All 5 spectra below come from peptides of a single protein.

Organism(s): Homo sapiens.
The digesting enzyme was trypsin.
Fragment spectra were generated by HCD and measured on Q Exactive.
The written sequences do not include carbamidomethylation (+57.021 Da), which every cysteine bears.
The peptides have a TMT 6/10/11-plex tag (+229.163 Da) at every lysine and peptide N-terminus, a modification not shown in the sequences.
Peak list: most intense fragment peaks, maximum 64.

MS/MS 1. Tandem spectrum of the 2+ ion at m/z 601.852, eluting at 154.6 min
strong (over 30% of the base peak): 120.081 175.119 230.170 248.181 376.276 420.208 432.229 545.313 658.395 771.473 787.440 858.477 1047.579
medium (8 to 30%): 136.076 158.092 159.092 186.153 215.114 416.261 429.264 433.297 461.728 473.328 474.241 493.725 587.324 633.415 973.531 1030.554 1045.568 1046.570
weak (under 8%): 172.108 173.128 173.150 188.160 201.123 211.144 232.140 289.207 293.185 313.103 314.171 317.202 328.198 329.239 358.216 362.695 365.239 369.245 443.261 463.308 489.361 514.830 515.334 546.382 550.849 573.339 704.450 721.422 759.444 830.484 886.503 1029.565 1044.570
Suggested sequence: SDILEALGR - 99%
Peak annotations:
230.170: cleaved tag
787.440: b5
432.229: b2
771.473: y7
545.313: b3
175.119: y1
658.395: b4
858.477: b6
416.261: y4
158.092: y1-NH3
215.114: y2-NH3
886.503: y8
317.202: b1
759.444: a5
232.140: y2
328.198: y3-NH3
314.171: LEA internal
830.484: a6
289.207: a1

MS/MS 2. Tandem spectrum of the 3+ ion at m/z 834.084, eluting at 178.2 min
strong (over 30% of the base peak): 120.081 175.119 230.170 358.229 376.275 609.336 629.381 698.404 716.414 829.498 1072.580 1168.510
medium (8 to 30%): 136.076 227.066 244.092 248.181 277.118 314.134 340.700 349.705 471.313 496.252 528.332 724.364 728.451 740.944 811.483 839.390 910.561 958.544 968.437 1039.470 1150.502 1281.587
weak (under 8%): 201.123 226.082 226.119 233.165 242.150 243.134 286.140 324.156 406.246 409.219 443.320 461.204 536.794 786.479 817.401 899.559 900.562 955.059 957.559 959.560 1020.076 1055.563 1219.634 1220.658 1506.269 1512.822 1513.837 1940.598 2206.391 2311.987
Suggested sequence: QIGTSIQDFIEAEDDLSSFR - 99%
Peak annotations:
120.081: F immonium
716.414: b5
230.170: cleaved tag
1072.580: b8
629.381: b4
829.498: b6
175.119: y1
609.336: y5
1168.510: y10
358.229: b1
698.404: b5-H2O
724.364: y6
244.092: QD internal
528.332: b3
1039.470: y9
471.313: b2
496.252: y4
1150.502: y10-H2O
968.437: y8
839.390: y7
811.483: b6-H2O
1281.587: y11
201.123: SI internal
409.219: y3
957.559: b7
243.134: IE internal
1055.563: b8-NH3
242.150: IQ internal
443.320: a2

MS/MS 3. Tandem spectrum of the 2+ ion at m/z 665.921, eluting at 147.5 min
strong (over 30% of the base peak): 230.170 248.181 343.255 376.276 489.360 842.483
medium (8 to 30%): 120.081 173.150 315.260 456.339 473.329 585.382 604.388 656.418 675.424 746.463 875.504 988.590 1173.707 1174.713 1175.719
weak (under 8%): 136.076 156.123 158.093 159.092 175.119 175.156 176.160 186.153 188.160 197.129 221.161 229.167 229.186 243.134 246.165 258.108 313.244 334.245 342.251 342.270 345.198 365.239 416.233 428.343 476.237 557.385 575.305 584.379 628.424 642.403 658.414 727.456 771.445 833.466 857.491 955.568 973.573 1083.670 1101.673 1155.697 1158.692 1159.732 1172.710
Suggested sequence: LLEAADLK - 99%
Peak annotations:
230.170: cleaved tag
489.360: y2
343.255: b1
842.483: b6
376.276: y1
585.382: b3
315.260: a1
456.339: b2
656.418: b4
988.590: y7
746.463: y5
604.388: y3
875.504: y6
675.424: y4
727.456: b5
428.343: a2
557.385: a3
955.568: b7
243.134: LE internal
857.491: y6-H2O
628.424: a4
258.108: AAD internal

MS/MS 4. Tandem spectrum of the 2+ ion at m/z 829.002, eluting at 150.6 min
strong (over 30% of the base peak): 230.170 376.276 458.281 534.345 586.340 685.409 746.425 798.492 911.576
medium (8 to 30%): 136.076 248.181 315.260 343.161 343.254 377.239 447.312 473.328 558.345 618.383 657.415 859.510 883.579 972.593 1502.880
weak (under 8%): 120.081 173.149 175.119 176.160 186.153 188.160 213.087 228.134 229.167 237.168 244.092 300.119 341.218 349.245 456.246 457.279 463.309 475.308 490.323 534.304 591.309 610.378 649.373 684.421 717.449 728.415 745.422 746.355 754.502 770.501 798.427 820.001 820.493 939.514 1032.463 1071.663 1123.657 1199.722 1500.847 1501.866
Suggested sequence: IDQVLIPDSAK - 99%
Peak annotations:
746.425: y5
230.170: cleaved tag
798.492: b5
458.281: b2
685.409: b4
534.345: y3
586.340: b3
376.276: y1
911.576: b6
343.254: b1
657.415: a4
315.260: a1
859.510: y6
972.593: y7
558.345: a3
447.312: y2
883.579: a6
343.161: DQV internal
770.501: a5
244.092: DQ internal
649.373: y4
1123.657: b8
456.246: DQVL internal
1071.663: y8
728.415: y5-H2O
341.218: QVL internal
1199.722: y9
213.087: PD internal
820.001: precursor-H2O^2
228.134: QV internal
820.493: precursor-NH3^2
300.119: PDS internal

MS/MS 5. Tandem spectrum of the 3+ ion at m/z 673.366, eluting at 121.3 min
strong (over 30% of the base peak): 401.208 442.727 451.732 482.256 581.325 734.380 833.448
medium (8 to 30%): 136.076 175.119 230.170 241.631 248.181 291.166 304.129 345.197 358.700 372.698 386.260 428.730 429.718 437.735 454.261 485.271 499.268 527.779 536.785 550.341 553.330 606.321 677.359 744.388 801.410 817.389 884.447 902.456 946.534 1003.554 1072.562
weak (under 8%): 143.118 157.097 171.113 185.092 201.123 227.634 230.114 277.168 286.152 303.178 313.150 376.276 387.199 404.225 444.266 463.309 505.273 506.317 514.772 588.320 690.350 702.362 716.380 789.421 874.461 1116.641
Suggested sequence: DHVYGTLGIVGATTTQR - 99%
Peak annotations:
482.256: b2
734.380: y7
442.727: b6-H2O^2
581.325: b3
833.448: y8
401.208: b5^2
451.732: b6^2
1003.554: y10
230.170: cleaved tag
536.785: b8^2
136.076: Y immonium
345.197: b1
291.166: b3^2
175.119: y1
744.388: b4
1072.562: b8
884.447: b6-H2O
553.330: a3
677.359: y6
372.698: b4^2
527.779: b8-H2O^2
454.261: a2
606.321: y5
801.410: b5
241.631: b2^2
499.268: b7-H2O^2
902.456: b6
946.534: y9
286.152: y2-NH3
505.273: y4
230.114: TQ internal
387.199: y3-NH3
404.225: y3
157.097: VG internal
143.118: LG-CO internal
303.178: y2
874.461: a6
171.113: LG internal
1116.641: y11

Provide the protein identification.
Periostin (POSTN, Q15063).

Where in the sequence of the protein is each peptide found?
DHVYGTLGIVGATTTQR (99-115), QIGTSIQDFIEAEDDLSSFR (232-251), SDILEALGR (257-265), IDQVLIPDSAK (361-371), LLEAADLK (515-522).

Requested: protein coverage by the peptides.
Covered: 65 of 836 residues = 8%.